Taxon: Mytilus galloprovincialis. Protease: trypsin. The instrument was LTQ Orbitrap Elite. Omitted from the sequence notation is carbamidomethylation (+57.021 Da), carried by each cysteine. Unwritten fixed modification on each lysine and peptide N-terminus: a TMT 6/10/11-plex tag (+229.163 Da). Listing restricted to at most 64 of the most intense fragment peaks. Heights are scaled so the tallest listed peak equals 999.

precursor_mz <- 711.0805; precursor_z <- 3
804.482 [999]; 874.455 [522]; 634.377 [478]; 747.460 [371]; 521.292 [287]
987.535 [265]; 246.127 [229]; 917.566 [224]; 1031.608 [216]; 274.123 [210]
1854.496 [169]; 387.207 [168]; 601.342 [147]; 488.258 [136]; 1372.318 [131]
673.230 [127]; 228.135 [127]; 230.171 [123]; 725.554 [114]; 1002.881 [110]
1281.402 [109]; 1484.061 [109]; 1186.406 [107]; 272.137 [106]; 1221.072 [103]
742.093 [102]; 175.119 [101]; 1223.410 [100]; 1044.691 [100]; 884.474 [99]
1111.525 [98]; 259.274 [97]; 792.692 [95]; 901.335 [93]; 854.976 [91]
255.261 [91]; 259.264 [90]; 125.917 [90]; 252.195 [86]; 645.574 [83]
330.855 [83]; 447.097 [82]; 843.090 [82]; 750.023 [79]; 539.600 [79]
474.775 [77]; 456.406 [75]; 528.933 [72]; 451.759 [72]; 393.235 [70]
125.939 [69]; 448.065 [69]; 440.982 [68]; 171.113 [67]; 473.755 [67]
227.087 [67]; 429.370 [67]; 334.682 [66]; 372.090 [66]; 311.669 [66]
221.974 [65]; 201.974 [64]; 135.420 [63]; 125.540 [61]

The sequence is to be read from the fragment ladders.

Since the precursor at m/z 711.0805 has charge 3+, its neutral mass is 2130.220 Da.

Reading the y ions from the C-terminus, with water plus a proton (19.018) as the start:
y1 175.119: +156.101 = R
y(n) 488.258: +313.139 = a gap (residues unknown)
y(n) 601.342: +113.084 = L/I
y(n) 874.455: +273.113 = a gap consistent with C(+57.02) + L/I, or S + W
y(n) 987.535: +113.080 = L/I
MH+ - last y ion: 1143.69 = a gap (residues unknown)

The b-ion series, read from the N-terminus, with a start of 1.007 (one proton):
b1 393.235: +392.228 = Y with the terminal +229.16
b2 521.292: +128.057 = Q
b3 634.377: +113.085 = L/I
b4 747.460: +113.083 = L/I
b5 804.482: +57.022 = G
b6 917.566: +113.084 = L/I
b7 1031.608: +114.042 = N

Given the precursor mass, the b ion at 1031.608 and the y ion at 987.535 break bonds that are 113.09 apart: L/I

Combined: YQLLGLNLL<273.113>L<313.139>R. These steps give only the mass of each gap. Each L may be isoleucine.

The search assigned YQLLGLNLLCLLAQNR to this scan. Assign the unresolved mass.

The gap of 273.113 is C(+57.02)L, calculated 273.115.
The gap of 313.139 is AQN, calculated 313.139.
Total: 2130.219 Da calculated, 2130.220 Da from the precursor.

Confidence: 99%
Ions assigned: y1 (175.119), y4 (488.258), y5 (601.342), y7 (874.455), y8 (987.535), b1 (393.235), b2 (521.292), b3 (634.377), b4 (747.460), b5 (804.482), b6 (917.566), b7 (1031.608), y2-NH3 (272.137), internal LG (171.113), internal LN (228.135), internal LC-CO (246.127), internal LC (274.123), internal LLC (387.207), intact tag (230.171)